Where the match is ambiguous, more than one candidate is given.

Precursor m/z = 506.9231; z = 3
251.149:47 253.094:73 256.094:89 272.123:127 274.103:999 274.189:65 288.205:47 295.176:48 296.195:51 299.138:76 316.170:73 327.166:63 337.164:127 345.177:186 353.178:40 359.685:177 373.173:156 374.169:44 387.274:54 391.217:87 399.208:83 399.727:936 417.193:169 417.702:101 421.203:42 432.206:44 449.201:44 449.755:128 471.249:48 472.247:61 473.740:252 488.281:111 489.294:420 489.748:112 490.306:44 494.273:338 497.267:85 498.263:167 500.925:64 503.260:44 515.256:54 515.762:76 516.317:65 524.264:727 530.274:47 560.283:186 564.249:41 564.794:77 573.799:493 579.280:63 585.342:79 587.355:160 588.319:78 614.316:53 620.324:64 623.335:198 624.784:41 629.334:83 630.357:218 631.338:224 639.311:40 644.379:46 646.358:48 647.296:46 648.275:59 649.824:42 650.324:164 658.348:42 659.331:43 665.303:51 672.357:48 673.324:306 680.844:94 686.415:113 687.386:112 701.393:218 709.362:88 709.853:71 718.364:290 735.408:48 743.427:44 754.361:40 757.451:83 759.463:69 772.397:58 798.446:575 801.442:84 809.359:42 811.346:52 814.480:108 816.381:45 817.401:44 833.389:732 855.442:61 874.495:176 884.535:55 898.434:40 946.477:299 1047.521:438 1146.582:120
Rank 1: TGDVVTIDSHGYVR (99%)
Mods: none
Bonds covered: 11 of 13
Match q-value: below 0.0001
Order taken from the database: G11-Y12, V13-R14
Matched peaks: 256.094 [b(3)-H2O+], 272.123 [internal GDV], 274.103 [b(3)+], 274.189 [y(2)+], 316.170 [y(5)++], 345.177 [a(4)+], 359.685 [y(6)++], 373.173 [b(4)+], 417.193 [y(7)++], 472.247 [b(5)+], 473.740 [y(8)++], 494.273 [y(4)+], 500.925 [parent-H2O+++], 515.256 [y(9)-H2O++], 524.264 [y(9)++], 564.794 [y(10)-H2O++], 573.799 [y(10)++], 623.335 [y(11)++], 631.338 [y(5)+], 680.844 [y(12)++], 709.362 [y(13)++], 718.364 [y(6)+], 833.389 [y(7)+], 946.477 [y(8)+], 1047.521 [y(9)+], 1146.582 [y(10)+]

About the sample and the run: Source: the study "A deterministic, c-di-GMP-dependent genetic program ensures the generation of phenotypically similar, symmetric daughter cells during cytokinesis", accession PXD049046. Species of origin: Myxococcus xanthus. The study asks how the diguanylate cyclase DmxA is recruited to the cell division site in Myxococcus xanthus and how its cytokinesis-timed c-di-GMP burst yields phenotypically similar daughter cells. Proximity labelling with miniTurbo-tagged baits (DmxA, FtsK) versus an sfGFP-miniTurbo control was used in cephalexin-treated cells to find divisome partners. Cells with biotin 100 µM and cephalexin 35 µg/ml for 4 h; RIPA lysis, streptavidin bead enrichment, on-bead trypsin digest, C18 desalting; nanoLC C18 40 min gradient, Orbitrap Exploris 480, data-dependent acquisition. Sample conditions: material: cells; treatment: biotin 100 µM and cephalexin 35 µg/ml; time: 4 h; medium: 1% CTT liquid medium; extract: streptavidin enrichment of biotinylated proteins, on-bead tryptic digest. Protease: trypsin. Instrument and fragmentation method: Orbitrap Exploris 480, HCD.